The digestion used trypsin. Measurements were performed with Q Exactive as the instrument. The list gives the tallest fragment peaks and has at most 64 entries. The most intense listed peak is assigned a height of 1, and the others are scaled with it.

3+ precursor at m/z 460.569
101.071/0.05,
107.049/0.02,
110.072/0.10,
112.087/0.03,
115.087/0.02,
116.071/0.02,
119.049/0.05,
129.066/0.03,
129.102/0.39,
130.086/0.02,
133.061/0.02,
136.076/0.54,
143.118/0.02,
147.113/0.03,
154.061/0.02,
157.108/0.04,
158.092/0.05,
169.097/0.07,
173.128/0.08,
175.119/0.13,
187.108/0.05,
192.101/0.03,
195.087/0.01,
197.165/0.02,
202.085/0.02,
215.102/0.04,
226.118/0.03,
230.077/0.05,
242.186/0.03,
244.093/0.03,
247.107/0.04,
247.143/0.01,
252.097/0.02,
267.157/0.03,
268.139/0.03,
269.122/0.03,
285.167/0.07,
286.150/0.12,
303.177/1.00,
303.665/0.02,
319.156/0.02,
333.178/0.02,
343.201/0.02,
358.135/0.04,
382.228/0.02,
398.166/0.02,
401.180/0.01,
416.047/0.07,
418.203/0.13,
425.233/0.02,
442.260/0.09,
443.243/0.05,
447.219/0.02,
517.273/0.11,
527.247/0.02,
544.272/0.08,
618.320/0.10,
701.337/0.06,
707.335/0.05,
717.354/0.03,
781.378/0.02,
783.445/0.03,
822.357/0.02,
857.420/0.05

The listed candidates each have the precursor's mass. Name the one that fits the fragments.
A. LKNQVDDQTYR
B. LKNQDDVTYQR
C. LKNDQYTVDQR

Answer: C
Ion matches (b and y): 2 for A, 4 for B and 7 for C.

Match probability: 99%
Labelled peaks: [(175.119, "y1+"), (303.177, "y2+"), (418.203, "y3+"), (517.273, "y4+"), (618.320, "y5+"), (781.378, "y6+"), (242.186, "b2+"), (157.108, "y1-H2O+"), (158.092, "y1-NH3+"), (285.167, "y2-H2O+"), (286.150, "y2-NH3+"), (401.180, "y3-NH3+"), (230.077, "int. ND"), (244.093, "int. DQ"), (358.135, "int. NDQ"), (101.071, "Q immonium"), (112.087, "R-NH3 immonium"), (136.076, "Y immonium")]
Further peaks fit a co-eluting peptide: VDYPNGEK/2 at m/z 461.22, with y1+ 147.113, b2+ 215.102, y3+ 333.178, y4+ 447.219, y5+ 544.272, y6+ 707.335, y7+ 822.357